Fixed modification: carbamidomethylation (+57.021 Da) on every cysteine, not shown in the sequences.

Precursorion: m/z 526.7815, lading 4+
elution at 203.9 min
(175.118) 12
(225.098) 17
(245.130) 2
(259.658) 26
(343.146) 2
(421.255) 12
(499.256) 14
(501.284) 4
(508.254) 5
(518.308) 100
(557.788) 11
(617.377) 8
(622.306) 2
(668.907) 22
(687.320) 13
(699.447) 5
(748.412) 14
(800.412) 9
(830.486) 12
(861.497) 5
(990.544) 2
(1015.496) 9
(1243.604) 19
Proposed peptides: {"VRNEMGLTNVEIMVPFVR": 0.99}
Mods: none
Chemical formula: C92H154N26O26S2
Monoisotopic mass: 2103.0969 Da
Share of listed intensity explained: 82%
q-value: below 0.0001
Protein's organism: Pseudomonas putida
Neutral mass: 2103.097 Da
Order not shown by the fragments: V1-E4, M5-G6, T8-N9, F16-V17
Matched peaks: 175.118 (y1+); 245.130 (int IM); 259.658 (y4++); 421.255 (y3+); 499.256 (b4+); 501.284 (y4-NH3+); 508.254 (b9++); 518.308 (y4+); 557.788 (b10++); 617.377 (y5+); 622.306 (b11++); 687.320 (b6+); 748.412 (y6+); 800.412 (b7+); 861.497 (y7+); 990.544 (y8+); 1015.496 (b9+); 1243.604 (b11+)

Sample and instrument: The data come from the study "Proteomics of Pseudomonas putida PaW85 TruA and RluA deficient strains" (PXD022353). Organism: Pseudomonas putida KT2440. Conditions of this sample: strain: PaW85 (KT2440 isogenic); material: whole cells; genotype: rluA deletion; medium: M9 glucose + casamino acids; time: mid-log phase. The peptides come from proteins digested with trypsin. Acquisition was done on LTQ Orbitrap XL.